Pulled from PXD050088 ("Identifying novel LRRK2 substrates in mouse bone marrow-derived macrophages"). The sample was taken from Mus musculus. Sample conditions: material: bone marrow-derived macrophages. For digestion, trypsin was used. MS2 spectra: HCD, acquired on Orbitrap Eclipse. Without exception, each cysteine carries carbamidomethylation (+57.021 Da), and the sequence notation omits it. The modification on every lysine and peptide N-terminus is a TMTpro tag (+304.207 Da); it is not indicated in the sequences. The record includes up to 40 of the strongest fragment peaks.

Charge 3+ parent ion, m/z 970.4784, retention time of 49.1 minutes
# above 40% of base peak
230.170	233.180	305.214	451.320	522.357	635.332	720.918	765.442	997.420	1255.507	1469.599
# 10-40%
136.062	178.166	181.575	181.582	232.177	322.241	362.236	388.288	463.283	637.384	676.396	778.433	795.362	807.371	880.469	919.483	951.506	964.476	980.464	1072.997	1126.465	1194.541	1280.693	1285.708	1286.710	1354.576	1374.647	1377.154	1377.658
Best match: GTGDCSDEEVDGKADGADAK
Estimated probability: 99%
Could also be: none found
Mods: only the fixed ones
Formula: C100[13C]21H196N26[15N]6O47S
Share of listed intensity explained: 65%
Backbone bonds with an ion: 15 of 19
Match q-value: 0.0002
Species: Mus musculus
Measured neutral mass: 2908.413 Da
Assigned peaks:
whole tag: 305.214
b_1: 362.236
y_1: 451.320
b_2: 463.283
y_2: 522.357
b_4: 635.332
y_3: 637.384
int. DGKA: 676.396
y_9^2: 720.918
y_5: 765.442
y_10^2: 778.433
b_5: 795.362
y_6: 880.469
y_7: 951.506
precursor-18^3: 964.476
b_7: 997.420
b_15^2: 1072.997
b_8: 1126.465
b_18^2: 1194.541
b_9: 1255.507
b_10: 1354.576
b_11: 1469.599